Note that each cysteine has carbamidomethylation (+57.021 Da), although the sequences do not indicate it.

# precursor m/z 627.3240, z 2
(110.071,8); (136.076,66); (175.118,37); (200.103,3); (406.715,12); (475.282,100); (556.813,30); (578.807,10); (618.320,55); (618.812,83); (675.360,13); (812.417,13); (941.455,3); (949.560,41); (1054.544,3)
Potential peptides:
1. QALEHCQVLR | almost certain, 99%
PTMs: only the fixed ones | Elemental formula: C52H88N18O16S | Monoisotopic mass: 1252.6346 Da | Cleavages seen: 5 of 9 | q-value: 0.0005 | Species: Pseudomonas putida | Neutral mass: 1252.633 Da | Residues whose order the peaks leave open: Q1-A2, C6-L9
Peak identities:
- imm(H), 110.071
- y1, 175.118
- b2, 200.103
- y6^2, 406.715
- parent-18^2, 618.320
- parent-17^2, 618.812
- y5, 675.360
- y6, 812.417
- y7, 941.455
- y8, 1054.544

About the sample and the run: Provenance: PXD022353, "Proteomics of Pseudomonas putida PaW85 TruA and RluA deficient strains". Species of origin: Pseudomonas putida KT2440. Experimental condition: strain: PaW85 (KT2440 isogenic); material: whole cells; genotype: wild type; medium: M9 glucose + casamino acids; time: mid-log phase. Proteolysis was carried out with trypsin. Mass spectrometer used: LTQ Orbitrap XL.